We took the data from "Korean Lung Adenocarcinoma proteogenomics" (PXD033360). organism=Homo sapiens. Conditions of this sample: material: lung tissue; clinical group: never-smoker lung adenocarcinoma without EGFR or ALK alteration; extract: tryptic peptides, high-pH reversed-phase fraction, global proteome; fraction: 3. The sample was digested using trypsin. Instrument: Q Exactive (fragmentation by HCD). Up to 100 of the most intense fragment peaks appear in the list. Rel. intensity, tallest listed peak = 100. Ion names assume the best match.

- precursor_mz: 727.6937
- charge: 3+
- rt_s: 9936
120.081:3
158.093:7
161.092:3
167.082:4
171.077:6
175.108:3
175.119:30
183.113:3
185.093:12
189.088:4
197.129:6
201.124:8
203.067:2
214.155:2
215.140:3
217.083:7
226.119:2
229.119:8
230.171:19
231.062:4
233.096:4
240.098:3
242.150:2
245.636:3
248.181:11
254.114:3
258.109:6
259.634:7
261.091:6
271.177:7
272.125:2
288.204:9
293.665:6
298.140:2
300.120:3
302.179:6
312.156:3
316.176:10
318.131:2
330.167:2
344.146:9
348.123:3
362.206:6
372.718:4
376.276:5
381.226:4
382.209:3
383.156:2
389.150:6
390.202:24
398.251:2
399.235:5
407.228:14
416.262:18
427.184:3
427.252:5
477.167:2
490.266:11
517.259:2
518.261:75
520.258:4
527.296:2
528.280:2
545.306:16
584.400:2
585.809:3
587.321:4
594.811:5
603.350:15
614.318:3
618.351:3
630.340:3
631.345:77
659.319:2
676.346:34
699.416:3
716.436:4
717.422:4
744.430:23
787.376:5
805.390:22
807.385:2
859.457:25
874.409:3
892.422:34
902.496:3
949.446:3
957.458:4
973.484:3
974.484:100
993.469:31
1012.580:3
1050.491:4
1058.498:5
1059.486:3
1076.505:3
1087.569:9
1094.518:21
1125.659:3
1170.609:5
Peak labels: 175.119 [y1 +R] | 288.204 [y2 +L] | 416.262 [y3 +Q] | 545.306 [y4 +E] | 676.346 [y5 +M] | 805.390 [y6 +E] | 892.422 [y7 +S] | 993.469 [y8 +T] | 1094.518 [y9 +T] | 390.202 [b1 +[+229.1629]-C[+57.0215]] | 518.261 [b2 +Q] | 631.345 [b3 +L] | 744.430 [b4 +L] | 859.457 [b5 +D] | 974.484 [b6 +D] | 1087.569 [b7 +L] | 158.093 [y1-NH3] | 271.177 [y2-NH3] | 398.251 [y3-H2O] | 399.235 [y3-NH3] | 527.296 [y4-H2O] | 528.280 [y4-NH3] | 659.319 [y5-NH3] | 330.167 [y5-NH3(2+)] | 787.376 [y6-H2O] | 874.409 [y7-H2O] | 1076.505 [y9-H2O] | 614.318 [b3-NH3] | 957.458 [b6-NH3] | 1170.609 [b8-H2O] | 362.206 [a1] | 490.266 [a2] | 603.350 [a3] | 716.436 [a4] | 161.092 [TS-CO internal] | 171.077 [TS-H2O internal] | 189.088 [TS internal] | 197.129 [LT-H2O internal] | 201.124 [LD-CO internal] | 203.067 [DD-CO internal] | 214.155 [QL-CO internal] | 215.140 [LT internal] | 217.083 [SE internal] | 229.119 [LD internal] | 231.062 [DD internal] | 233.096 [EM-CO internal] | 240.098 [EQ-H2O internal] | 242.150 [QL internal] | 258.109 [EQ internal] | 261.091 [EM internal] | 300.120 [TSE-H2O internal] | 318.131 [TSE internal] | 344.146 [LDD internal] | 348.123 [SEM internal] | 389.150 [MEQ internal] | 477.167 [SEME internal] | 230.171 [intact tag]
Proposed peptides:
1) [+229.1629]-C[+57.0215]QLLDDLTTSEMEQLR (prob. 99%)
Mods: a TMT 6/10/11-plex tag on the N-terminus and carbamidomethylation on C1 | Elemental formula: C87[13C]4H154N23[15N]O33S2 | Error: -2.9 ppm | Backbone bonds with an ion: 15 of 15 | Taxon: Homo sapiens | Neutral mass: 2180.059 Da